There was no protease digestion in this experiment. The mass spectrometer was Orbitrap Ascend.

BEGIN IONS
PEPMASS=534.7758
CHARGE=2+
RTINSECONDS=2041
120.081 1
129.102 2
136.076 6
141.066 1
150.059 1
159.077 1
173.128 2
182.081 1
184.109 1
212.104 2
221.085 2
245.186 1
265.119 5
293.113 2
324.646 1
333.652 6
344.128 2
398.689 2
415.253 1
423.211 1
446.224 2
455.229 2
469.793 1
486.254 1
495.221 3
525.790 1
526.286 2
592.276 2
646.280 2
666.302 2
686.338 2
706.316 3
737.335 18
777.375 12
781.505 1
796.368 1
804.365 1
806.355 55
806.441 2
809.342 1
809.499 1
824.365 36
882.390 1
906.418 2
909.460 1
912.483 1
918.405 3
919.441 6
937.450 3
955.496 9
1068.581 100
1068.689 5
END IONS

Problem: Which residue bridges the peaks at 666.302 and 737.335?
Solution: gap=71.033; residue=alanine (A); residue mass=71.037

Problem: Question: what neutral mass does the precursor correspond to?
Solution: Evaluating 2 × (m/z − 1.00728) gives 1067.537 Da.

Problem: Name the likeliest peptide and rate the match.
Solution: REHENASIL 0.99

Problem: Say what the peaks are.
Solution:
y(2)	245.19
b(5)-H2O++	324.65
b(5)++	333.65
b(3)	423.21
b(5)	666.30
b(6)	737.34
a(7)	796.37
b(7)-H2O	806.36
b(7)	824.37
a(8)	909.46
b(8)-H2O	919.44
b(8)	937.45

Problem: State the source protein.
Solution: Uncharacterized protein KIAA1671 (KIAA1671, Q9BY89), residues 1092 to 1100.